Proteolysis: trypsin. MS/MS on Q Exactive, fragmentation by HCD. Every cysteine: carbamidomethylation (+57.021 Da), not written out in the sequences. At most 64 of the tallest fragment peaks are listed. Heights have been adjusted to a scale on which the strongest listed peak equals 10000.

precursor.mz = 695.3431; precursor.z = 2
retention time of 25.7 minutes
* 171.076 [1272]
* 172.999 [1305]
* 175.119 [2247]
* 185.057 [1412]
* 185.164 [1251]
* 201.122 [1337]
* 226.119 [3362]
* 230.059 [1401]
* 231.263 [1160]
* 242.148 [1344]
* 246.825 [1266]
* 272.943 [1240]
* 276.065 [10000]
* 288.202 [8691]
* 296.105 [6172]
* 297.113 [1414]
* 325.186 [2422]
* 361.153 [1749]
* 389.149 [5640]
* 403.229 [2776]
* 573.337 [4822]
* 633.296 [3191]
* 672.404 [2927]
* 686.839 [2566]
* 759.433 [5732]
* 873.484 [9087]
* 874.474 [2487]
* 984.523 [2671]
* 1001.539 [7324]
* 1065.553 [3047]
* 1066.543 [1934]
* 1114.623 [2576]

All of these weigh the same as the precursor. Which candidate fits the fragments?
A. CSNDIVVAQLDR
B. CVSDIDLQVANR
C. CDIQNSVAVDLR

Option C, CDIQNSVAVDLR. How many b and y ions does each candidate match? 2 for A, 1 for B and 11 for C.

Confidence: almost certain, 99%
Peak labels:
- y1, 175.12
- internal IQ, 242.15
- b2, 276.07
- y2, 288.20
- a3, 361.15
- b3, 389.15
- y3, 403.23
- y5, 573.34
- y6, 672.40
- y7, 759.43
- y8, 873.48
- y9, 1001.54
- y10, 1114.62